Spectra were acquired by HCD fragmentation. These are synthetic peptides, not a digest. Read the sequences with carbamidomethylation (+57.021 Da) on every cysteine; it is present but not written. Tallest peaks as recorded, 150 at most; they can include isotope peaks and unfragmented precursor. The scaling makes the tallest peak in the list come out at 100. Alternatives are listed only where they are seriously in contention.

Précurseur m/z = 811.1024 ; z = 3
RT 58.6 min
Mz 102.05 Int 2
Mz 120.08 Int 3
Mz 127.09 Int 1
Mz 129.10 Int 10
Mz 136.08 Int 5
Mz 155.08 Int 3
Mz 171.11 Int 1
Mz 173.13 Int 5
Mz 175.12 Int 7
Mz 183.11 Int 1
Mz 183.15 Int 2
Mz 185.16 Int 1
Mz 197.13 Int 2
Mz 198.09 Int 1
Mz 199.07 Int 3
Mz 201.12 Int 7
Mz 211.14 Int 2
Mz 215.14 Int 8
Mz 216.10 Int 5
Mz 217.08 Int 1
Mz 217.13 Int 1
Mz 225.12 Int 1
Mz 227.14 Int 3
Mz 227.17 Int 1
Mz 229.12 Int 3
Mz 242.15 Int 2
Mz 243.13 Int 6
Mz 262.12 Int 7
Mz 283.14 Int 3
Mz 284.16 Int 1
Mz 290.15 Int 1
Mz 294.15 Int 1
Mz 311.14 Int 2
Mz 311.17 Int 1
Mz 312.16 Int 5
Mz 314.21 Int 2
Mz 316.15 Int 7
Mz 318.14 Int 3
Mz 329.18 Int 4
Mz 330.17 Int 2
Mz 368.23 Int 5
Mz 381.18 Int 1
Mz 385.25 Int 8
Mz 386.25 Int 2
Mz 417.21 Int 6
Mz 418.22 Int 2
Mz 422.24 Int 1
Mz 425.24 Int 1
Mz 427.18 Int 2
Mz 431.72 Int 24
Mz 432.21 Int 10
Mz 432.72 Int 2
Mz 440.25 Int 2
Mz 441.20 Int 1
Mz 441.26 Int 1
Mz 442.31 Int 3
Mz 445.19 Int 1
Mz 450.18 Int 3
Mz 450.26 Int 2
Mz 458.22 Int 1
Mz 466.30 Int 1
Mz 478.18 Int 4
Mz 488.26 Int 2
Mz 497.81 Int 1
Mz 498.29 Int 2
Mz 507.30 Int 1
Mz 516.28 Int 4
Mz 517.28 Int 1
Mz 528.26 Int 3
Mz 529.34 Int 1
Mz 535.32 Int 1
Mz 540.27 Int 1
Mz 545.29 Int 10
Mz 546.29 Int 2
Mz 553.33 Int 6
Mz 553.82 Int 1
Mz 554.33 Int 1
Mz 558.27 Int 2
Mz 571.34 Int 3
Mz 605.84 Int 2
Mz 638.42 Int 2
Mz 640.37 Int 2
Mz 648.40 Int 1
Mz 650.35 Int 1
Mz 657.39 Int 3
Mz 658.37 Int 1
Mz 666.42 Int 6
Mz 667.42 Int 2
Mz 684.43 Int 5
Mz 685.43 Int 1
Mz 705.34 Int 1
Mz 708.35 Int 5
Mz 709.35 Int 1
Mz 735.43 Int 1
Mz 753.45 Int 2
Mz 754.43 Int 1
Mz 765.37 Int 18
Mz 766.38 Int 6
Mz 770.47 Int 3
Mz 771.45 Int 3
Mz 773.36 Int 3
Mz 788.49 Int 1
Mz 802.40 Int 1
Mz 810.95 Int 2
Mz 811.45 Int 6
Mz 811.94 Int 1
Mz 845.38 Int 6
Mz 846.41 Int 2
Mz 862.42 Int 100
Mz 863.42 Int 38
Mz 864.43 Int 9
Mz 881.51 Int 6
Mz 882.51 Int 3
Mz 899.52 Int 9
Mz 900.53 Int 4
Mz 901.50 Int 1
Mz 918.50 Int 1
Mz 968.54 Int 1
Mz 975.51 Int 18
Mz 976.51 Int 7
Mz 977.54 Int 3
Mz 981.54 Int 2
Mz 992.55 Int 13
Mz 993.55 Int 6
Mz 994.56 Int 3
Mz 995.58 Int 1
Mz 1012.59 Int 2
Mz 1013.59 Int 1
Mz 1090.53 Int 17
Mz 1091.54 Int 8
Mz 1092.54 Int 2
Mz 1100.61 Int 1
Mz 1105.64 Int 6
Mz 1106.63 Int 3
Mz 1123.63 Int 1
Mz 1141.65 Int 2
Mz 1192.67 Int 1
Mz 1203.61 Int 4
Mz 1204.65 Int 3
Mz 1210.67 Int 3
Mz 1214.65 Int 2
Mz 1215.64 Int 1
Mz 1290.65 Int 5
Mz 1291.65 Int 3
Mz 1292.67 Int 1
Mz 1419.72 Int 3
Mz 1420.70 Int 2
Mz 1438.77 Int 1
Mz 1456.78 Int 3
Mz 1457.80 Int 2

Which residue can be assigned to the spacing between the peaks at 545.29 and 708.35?
The spacing of 163.06 matches tyrosine (Y), whose residue mass is 163.06.

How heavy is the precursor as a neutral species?
Neutral mass = 3 × (m/z − 1.00728) = 2430.285 Da.

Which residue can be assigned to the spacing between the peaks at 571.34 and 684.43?
gap=113.09; residue=leucine or isoleucine (L/I); residue mass=113.08

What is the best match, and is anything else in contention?
EIKSLLSQLESLDLPGYCPLR (confidence 0.98)

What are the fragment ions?
102.05 a1; 127.09 internal-PG-CO; 136.08 imm(Y); 155.08 internal-PG; 173.13 internal-SL-CO; 175.12 y1; 183.11 internal-SL-H2O; 183.15 internal-LP-CO; 198.09 internal-SQ-H2O; 199.07 internal-ES-H2O; 201.12 internal-SL; 211.14 internal-LP; 215.14 a2; 216.10 internal-SQ; 217.08 internal-ES; 225.12 b2-H2O; 227.17 internal-LL; 229.12 internal-LD; 242.15 internal-QL; 243.13 b2; 311.17 internal-LSQ-H2O; 312.16 internal-LES-H2O; 314.21 internal-SLL; 316.15 internal-SLD; 318.14 internal-PGY; 329.18 internal-LSQ; 330.17 internal-LES; 368.23 y3-NH3; 385.25 y3; 431.72 y7++; 432.21 y7++ isotope; 432.72 y7++ 2nd isotope; 440.25 b4-H2O; 445.19 internal-ESLD; 450.26 b8++; 458.22 internal-SQLE; 478.18 internal-PGYC; 488.26 y8++; 497.81 b9-H2O++; 498.29 b9-NH3++; 528.26 y4-NH3; 545.29 y4; 546.29 y4 isotope; 553.33 b5-H2O; 554.33 b5-H2O isotope; 571.34 b5; 605.84 b11-H2O++; 666.42 b6-H2O; 684.43 b6; 685.43 b6 isotope; 708.35 y5; 753.45 b7-H2O; 754.43 b7-NH3; 765.37 y6; 766.38 y6 isotope; 771.45 b7; 862.42 y7; 863.42 y7 isotope; 864.43 y7 2nd isotope; 881.51 b8-H2O; 882.51 b8-H2O isotope; 899.52 b8; 900.53 b8 isotope; 975.51 y8; 976.51 y8 isotope; 1012.59 b9; 1090.53 y9; 1091.54 y9 isotope; 1092.54 y9 2nd isotope; 1123.63 b10-H2O; 1141.65 b10; 1203.61 y10; 1210.67 b11-H2O; 1290.65 y11; 1291.65 y11 isotope; 1438.77 b13-H2O; 1456.78 b13

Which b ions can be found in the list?
b2, b5, b6, b7, b8, b9, b10 and b13.

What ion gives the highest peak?
mz=862.42; ion=y7; description=the last 7 residues (PGYCPLR), charge 1+

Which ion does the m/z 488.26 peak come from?
For m/z 488.26, the assignment is y8++: the last 8 residues (LPGYCPLR), charge 2+.